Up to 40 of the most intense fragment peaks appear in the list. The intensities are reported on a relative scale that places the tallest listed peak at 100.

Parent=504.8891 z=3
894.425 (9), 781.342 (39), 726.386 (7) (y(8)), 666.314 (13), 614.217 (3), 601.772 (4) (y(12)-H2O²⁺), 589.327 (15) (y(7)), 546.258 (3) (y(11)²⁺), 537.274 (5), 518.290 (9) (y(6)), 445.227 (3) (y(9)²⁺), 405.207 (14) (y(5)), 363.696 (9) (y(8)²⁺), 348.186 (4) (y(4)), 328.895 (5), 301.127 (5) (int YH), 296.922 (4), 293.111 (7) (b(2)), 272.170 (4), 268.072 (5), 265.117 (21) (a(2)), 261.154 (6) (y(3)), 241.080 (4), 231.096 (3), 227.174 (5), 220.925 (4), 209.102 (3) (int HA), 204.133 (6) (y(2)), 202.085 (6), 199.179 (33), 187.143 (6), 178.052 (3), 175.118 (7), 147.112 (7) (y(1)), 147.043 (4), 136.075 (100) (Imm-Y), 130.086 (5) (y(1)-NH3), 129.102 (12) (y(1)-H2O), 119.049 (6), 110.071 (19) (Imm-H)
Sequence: YEESDYHAIGSGGK (secure)
PTMs: none
Chemical formula: C65H93N17O25
Calculated mass: 1511.6529 Da
Precursor mass error: -4.9 ppm
Share of listed intensity explained: 61%
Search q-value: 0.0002
Protein match: Proteasome subunit beta (prcB, A0A0K2GG69)
Residues whose order the peaks leave open: Y1-E2, S4-D5
Likely co-fragmented peptide: IIDEQYAR, 2+, precursor 504.26. Ions: 175.118 is y(1), 227.174 is b(2), 537.274 is y(4), 666.314 is y(5), 781.342 is y(6), 894.425 is y(7)

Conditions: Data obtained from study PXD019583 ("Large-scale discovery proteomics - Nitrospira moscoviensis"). The sample is from Nitrospira moscoviensis. The sample: run type: fraction series; strain: M-1; genome: NZ_CP011801.1; material: cells; medium: NOB mineral salts medium with nitrite; setting: membrane bioreactor, steady state; extract: soluble protein fraction, high pH reversed-phase fractionated; fraction: high pH fraction 2. The peptides result from digestion with trypsin. Acquisition was done on Q Exactive.